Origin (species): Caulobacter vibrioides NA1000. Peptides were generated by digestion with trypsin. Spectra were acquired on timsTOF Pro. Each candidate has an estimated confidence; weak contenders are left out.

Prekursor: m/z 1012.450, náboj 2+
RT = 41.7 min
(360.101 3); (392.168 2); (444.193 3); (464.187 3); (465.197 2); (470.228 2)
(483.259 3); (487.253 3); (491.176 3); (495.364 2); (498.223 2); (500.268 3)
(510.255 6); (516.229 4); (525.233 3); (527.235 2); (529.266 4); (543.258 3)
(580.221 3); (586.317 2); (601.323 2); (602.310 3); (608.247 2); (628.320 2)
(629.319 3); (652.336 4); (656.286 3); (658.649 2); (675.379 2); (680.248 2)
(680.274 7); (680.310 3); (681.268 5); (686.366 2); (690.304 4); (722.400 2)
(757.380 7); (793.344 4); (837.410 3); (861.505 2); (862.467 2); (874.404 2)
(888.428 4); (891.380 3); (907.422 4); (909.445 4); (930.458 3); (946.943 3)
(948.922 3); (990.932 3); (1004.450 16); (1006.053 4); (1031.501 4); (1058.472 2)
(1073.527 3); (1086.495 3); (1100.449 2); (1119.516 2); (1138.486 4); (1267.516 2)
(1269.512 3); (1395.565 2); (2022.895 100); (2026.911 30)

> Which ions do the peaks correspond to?
- y3, 464.19
- b5-18, 498.22
- b5, 516.23
- b6, 629.32
- y5, 680.27
- b7, 757.38
- y6, 793.34
- b8, 888.43
- y15^2, 891.38
- y8-17, 1004.45
- b10-18, 1100.45
- y10, 1267.52
- y11, 1395.57

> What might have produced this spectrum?
LEGDTLQMDDLITDC[+57.0215]RE (high, 99%)

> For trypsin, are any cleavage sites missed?
1: after R16.

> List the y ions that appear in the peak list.
y3, y5, y6, y10, y11 and y15.

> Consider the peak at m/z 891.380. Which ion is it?
The ion y15^2 accounts for m/z 891.380: the last 15 residues (GDTLQMDDLITDCRE), charge 2+.